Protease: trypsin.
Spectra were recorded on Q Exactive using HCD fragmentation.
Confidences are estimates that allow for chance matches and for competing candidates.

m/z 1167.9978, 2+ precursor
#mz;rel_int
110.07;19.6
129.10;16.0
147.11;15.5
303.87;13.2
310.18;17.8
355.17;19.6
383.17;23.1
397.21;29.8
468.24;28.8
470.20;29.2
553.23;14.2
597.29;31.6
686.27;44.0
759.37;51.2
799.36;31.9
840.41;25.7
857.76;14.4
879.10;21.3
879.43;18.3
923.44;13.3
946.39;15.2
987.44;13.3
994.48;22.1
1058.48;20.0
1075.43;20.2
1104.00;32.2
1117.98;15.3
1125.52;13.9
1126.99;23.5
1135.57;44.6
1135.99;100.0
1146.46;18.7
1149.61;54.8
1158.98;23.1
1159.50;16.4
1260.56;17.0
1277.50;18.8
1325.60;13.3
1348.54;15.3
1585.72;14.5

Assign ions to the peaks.
147.11 = y1 +K, 310.18 = y2 +Y, 397.21 = y3 +S, 468.24 = y4 +A, 597.29 = y5 +E, 840.41 = y8 +GSV, 987.44 = y9 +M[Oxidation], 1058.48 = y10 +A, 1260.56 = y12 +AM, 383.17 = b4, 470.20 = b5 +S, 686.27 = b7 +TD, 799.36 = b8 +L, 946.39 = b9 +M[Oxidation], 1075.43 = b10 +E, 1146.46 = b11 +A, 1277.50 = b12 +M, 1348.54 = b13 +A, 129.10 = y1-H2O, 923.44 = y9-CH4SO, 994.48 = y10-CH4SO, 1125.52 = y11-CH4SO, 1325.60 = y13-CH4SO, 1585.72 = y15-CH4SO, 553.23 = b6-H2O, 355.17 = a4, 1135.99 = precursor-CH4SO++, 110.07 = imm H

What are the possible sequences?
ASSHSTDLM[Oxidation]EAMAM[Oxidation]GSVEASYK
Conf.: very high

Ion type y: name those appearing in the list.
y1, y2, y3, y4, y5, y8, y9, y10 and y12.